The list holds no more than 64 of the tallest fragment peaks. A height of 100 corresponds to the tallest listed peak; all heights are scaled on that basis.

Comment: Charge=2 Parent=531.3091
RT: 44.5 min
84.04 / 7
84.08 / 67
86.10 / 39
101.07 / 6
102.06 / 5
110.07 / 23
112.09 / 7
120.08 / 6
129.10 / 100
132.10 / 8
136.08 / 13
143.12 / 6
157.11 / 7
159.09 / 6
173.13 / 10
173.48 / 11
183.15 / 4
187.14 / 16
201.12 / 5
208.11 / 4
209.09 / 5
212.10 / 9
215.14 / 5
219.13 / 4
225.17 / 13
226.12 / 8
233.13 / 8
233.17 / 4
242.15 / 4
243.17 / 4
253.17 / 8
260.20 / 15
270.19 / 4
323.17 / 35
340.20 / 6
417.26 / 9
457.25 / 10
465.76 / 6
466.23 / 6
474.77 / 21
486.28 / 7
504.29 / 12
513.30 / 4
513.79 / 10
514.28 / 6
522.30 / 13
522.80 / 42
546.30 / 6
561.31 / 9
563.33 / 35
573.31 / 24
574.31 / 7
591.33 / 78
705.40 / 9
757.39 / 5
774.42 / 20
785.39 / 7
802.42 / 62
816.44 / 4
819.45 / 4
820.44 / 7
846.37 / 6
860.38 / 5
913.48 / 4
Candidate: RLFSSPNKL - 99%
Modified residues: none | Elemental formula: C48H80N14O13 | Monoisotopic mass: 1060.6029 Da | Mass error: +0.7 ppm | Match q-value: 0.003 | Source protein: Voltage-gated potassium channel regulatory subunit KCNF1 (KCNF1, Q9H3M0) | Stretches of unproven order: R1-L2, P6-N7
Peaks accounted for: 84.08 -> imm(K-NH3), 86.10 -> imm(L/I), 112.09 -> imm(R-NH3), 120.08 -> imm(F), 132.10 -> y1, 212.10 -> internal PN, 243.17 -> y2-NH3, 253.17 -> b2-NH3, 260.20 -> y2, 270.19 -> b2, 340.20 -> internal PNK, 417.26 -> b3, 457.25 -> b8-NH3++, 465.76 -> b8++, 486.28 -> b4-H2O, 504.29 -> b4, 522.30 -> precursor-H2O++, 522.80 -> precursor-NH3++, 563.33 -> a5, 573.31 -> b5-H2O, 591.33 -> b5, 774.42 -> a7, 785.39 -> b7-NH3, 802.42 -> b7, 913.48 -> b8-NH3

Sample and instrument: Source organism: Homo sapiens. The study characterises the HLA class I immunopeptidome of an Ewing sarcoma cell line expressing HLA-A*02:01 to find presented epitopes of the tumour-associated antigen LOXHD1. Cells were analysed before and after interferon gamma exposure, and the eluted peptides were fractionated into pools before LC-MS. Experimental condition: run type: fraction series; strain: SK-N-MC expressing HLA-A*02:01; material: cells; health: Ewing sarcoma; treatment: interferon gamma; dose: 100 IU/mL; time: 24 h; extract: HLA class I peptides (bb7.2 immunoprecipitation); fraction: 8. These are peptides measured without any protease digest. Instrument used: Orbitrap Fusion. Fragmentation used: HCD.